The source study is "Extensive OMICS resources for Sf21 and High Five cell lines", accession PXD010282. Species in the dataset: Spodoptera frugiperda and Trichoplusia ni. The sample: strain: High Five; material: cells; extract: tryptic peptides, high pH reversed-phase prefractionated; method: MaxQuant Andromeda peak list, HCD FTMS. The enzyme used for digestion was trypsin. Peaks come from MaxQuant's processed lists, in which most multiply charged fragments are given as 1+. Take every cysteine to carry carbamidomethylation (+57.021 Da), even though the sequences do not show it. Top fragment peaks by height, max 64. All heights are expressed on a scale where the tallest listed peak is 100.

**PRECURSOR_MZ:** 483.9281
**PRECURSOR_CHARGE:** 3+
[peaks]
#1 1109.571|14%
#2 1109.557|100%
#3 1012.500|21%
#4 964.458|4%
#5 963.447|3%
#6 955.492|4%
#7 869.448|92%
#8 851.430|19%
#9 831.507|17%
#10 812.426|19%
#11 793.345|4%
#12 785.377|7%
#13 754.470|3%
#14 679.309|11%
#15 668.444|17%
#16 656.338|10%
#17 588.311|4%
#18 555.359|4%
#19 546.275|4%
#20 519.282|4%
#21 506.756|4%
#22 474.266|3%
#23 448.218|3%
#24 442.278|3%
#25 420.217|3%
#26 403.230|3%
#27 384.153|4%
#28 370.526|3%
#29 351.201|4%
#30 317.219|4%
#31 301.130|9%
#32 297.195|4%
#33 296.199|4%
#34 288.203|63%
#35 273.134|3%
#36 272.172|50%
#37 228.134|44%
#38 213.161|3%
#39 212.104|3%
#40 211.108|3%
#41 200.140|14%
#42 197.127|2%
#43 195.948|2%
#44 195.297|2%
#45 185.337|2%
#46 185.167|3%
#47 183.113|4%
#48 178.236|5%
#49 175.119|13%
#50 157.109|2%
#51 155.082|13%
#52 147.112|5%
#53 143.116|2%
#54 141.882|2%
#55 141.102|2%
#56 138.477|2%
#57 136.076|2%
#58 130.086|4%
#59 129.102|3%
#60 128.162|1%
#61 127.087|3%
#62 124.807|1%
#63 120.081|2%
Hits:
#1 INIPGGLEHSDGLK, almost certain, 99%
Mods: none
Molecular formula: C63H104N18O21
Theoretical neutral mass: 1448.7623 Da
Explained intensity: 35%
Bond coverage: 9 of 13
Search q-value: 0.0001
Source protein: Glutathione S-transferase 1-like (LOC113503312, A0A7E5WJU8)
Residues: 201-214
Protein's organism: Trichoplusia ni
Residues whose order the peaks leave open: I1-N2, G6-L7, S10-D11, G12-L13
Annotation:
ion	m/z
y1	147.11
y3	317.22
y5	519.28
y6	656.34
y7	785.38
y9	955.49
y10	1012.50
y10(2+)	506.76
y11	1109.56
y11(3+)	370.53
b2	228.13
y1-H2O	129.10
y1-NH3	130.09
y11-H2O(2+)	546.28
b2-NH3	211.11
a2	200.14
int. PGG	212.10